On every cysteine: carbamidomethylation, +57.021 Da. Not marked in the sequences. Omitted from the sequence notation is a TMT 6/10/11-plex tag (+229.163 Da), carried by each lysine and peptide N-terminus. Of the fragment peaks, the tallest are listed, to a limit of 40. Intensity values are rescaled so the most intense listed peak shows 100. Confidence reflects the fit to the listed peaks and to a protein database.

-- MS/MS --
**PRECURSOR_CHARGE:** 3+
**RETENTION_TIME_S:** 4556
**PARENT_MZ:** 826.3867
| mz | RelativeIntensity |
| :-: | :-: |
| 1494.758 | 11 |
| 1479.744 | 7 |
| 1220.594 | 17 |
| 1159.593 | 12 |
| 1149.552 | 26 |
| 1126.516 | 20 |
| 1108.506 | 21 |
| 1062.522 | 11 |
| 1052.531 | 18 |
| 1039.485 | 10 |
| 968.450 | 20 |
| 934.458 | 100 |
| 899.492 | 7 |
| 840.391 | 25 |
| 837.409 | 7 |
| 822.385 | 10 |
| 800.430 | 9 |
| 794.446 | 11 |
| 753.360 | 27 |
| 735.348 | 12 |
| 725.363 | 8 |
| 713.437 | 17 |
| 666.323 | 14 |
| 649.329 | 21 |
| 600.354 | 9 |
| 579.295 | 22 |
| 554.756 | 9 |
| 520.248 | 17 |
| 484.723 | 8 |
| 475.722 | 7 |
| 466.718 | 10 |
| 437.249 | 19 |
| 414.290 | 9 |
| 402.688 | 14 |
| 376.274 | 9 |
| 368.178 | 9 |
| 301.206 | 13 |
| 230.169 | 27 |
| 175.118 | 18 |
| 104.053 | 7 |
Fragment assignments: y1 175.118, y3 437.249, y5 649.329, y7 837.409, y8 934.458, y9 1062.522, y10 1149.552, y11 1220.594, b3 579.295, b4 666.323, b5 753.360, b6 840.391, b7 968.450, b8 1039.485, b9 1126.516, b5-H2O 735.348, b6-H2O 822.385, b9-H2O 1108.506, a5 725.363, immonium M 104.053, whole tag 230.169
Proposed peptide: DSFSSSQASMASQPTSPDVYR
Reliability: 99%
Precursor mass error: +0.1 ppm
Backbone bonds with an ion: 15 of 20
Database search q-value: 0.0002
Source protein: PID domain-containing protein (DAB2, A0ABI8A4X8)
Residues: 741-761
Observed mass: 2476.138 Da

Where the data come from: Sample species: Felis catus. The sample: material: kidney cortex. Protease for the digest: trypsin. The experiment used Orbitrap Fusion Lumos as its mass spectrometer.